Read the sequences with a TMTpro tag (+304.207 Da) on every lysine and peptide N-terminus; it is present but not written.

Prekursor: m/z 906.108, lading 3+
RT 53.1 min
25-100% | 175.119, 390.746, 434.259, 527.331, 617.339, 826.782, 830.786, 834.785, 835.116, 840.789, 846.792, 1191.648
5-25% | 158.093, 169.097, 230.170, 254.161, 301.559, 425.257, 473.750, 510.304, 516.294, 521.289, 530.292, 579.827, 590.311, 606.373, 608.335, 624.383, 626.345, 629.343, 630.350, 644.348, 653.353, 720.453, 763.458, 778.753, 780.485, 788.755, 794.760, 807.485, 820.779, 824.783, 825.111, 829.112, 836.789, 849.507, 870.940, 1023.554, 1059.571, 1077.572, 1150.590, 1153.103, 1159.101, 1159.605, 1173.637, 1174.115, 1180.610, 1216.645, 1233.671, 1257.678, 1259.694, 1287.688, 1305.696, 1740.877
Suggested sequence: ESS(+79.97)REALVEPASES(+79.97)PRPALAR, 0.95 or ES(+79.97)SREALVEPASES(+79.97)PRPALAR, 0.05
The fragments leave the site open.
Mods: phosphorylation on S3 and phosphorylation on S14 | Calculated monoisotopic mass: 2715.2955 Da | Order taken from the database: S3-S14, P15-R16, P17-A20
Explained peaks (top candidate): 158.093 = y1-NH3 | 175.119 = y1 | 390.746 = y7^2 | 425.257 = y8-H3PO4^2 | 434.259 = b1 | 473.750 = b6-H3PO4^2 | 510.304 = y5-NH3 | 521.289 = b2 | 527.331 = y5 | 530.292 = b7-H3PO4^2 | 579.827 = b8-H3PO4^2 | 590.311 = b3-H3PO4 | 606.373 = internal PRPALA | 617.339 = y12-H3PO4^2 | 644.348 = b9-H3PO4^2 | 763.458 = y7-NH3 | 780.485 = y7 | 849.507 = y8-H3PO4 | 1059.571 = b7-H3PO4 | 1233.671 = y12-H3PO4 | 1287.688 = b9-H3PO4

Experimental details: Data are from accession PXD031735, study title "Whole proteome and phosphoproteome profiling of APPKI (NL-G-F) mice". The analysed material came from Mus musculus. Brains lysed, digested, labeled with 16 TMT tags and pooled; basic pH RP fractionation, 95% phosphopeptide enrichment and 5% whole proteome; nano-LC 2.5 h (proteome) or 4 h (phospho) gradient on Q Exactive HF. The sample: material: brain. Proteins were subjected to digestion with trypsin. MS/MS on Q Exactive HF, fragmentation by HCD.